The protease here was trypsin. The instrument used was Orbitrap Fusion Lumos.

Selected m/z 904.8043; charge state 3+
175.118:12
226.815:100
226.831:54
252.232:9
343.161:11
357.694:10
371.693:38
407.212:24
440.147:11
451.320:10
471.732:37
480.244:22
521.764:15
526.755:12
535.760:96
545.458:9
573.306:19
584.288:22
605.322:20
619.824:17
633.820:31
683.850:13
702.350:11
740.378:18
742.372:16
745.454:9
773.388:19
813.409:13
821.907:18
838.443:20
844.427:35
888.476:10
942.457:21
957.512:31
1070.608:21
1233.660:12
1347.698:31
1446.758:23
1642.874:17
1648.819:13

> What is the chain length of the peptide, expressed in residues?
Length: 22 residues.

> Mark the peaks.
  175.118 y1 +R
  573.306 y5
  702.350 y6 +E
  773.388 y7 +A
  844.427 y8 +A
  957.512 y9 +L
  1070.608 y10 +L
  1233.660 y11 +Y
  1347.698 y12 +N
  1446.758 y13 +V
  1642.874 y15 +PV
  605.322 b3 +(tmtpro)-NAD
  742.372 b4 +H
  371.693 b4^2
  813.409 b5 +A
  407.212 b5^2
  942.457 b6 +E
  471.732 b6^2
  535.760 b7^2 +Q
  584.288 b8^2 +P
  633.820 b9^2 +V
  740.378 b11^2 +VN
  821.907 b12^2 +Y
  343.161 y6-NH3^2
  526.755 b7-H2O^2

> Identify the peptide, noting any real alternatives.
- (tmtpro)-NADHAEQPVVNYLLAAEAAQQR | 99%